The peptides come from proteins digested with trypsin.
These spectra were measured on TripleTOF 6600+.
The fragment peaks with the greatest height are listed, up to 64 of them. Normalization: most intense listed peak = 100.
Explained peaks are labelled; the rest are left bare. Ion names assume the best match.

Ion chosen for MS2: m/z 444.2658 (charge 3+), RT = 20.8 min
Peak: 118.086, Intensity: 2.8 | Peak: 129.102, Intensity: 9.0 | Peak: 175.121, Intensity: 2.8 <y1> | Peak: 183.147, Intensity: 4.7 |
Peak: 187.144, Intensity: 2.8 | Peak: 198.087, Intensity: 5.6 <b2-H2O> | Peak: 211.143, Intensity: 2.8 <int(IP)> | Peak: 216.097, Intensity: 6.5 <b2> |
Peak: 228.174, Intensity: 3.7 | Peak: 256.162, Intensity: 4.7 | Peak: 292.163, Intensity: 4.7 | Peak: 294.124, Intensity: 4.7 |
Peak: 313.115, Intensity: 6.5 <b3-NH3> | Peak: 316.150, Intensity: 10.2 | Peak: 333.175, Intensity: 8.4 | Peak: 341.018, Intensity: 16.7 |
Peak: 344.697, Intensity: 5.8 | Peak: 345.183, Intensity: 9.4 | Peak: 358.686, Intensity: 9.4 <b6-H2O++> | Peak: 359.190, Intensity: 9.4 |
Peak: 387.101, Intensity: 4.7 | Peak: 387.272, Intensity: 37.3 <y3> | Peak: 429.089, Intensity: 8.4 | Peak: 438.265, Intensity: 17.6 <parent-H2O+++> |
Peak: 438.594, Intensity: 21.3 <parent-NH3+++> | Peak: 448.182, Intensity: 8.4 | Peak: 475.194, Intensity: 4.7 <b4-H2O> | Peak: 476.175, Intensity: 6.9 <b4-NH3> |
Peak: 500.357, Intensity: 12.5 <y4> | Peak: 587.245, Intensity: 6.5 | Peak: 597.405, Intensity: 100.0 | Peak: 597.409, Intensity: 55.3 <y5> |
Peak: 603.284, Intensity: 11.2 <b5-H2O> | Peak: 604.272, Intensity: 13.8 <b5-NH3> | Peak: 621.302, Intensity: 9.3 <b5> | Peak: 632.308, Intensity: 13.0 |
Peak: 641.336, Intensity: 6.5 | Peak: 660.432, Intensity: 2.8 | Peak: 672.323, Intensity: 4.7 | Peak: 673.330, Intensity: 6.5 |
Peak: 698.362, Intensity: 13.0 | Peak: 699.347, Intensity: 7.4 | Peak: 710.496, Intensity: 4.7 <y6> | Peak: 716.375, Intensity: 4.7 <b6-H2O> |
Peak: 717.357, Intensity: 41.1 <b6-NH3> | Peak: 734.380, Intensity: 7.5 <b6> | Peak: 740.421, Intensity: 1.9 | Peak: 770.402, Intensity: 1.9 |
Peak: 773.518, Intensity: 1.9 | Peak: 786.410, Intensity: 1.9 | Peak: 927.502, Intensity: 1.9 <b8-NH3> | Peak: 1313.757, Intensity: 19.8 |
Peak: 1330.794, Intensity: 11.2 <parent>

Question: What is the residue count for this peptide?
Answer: Number of residues: 11.

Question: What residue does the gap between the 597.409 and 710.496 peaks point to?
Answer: Peak-to-peak difference 113.087; matches leucine or isoleucine (L/I), residue mass 113.084.

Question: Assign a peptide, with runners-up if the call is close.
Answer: QSNYKIPILVR
Confidence in the match: 99%
Also possible: none in contention